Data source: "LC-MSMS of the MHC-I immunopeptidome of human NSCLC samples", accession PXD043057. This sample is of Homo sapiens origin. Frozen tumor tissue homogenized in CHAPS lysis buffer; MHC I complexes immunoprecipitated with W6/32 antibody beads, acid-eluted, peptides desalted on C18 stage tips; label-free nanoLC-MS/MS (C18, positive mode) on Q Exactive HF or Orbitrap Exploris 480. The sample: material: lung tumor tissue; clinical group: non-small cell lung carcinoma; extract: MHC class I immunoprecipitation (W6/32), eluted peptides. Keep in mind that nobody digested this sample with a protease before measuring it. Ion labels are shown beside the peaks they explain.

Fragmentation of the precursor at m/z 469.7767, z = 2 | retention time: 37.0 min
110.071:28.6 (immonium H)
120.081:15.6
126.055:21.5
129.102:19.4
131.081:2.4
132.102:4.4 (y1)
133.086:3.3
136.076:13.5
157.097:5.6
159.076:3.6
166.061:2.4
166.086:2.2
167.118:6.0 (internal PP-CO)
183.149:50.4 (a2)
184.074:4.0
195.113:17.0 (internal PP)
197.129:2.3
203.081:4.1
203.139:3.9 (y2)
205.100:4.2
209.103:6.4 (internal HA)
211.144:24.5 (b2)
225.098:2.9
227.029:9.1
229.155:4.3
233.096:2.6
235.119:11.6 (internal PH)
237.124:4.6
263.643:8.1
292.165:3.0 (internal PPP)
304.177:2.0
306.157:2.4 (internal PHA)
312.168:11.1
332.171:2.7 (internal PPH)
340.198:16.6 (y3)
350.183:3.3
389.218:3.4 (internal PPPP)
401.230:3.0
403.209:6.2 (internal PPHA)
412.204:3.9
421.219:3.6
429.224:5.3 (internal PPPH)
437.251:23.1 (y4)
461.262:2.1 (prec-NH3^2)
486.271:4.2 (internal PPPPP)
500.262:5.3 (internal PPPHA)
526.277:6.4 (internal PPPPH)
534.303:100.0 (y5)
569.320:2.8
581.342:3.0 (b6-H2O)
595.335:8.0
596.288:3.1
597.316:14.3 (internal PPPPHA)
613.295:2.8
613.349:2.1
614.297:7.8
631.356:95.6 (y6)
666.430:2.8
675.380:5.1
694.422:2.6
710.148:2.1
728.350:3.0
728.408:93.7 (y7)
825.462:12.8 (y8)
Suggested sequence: LPPPPPHAL 99%
Modifications: none
Molecular formula: C46H71N11O10
Matched intensity: 73%
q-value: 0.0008
Taxon: Homo sapiens
Neutral mass: 937.539 Da
Order taken from the database: none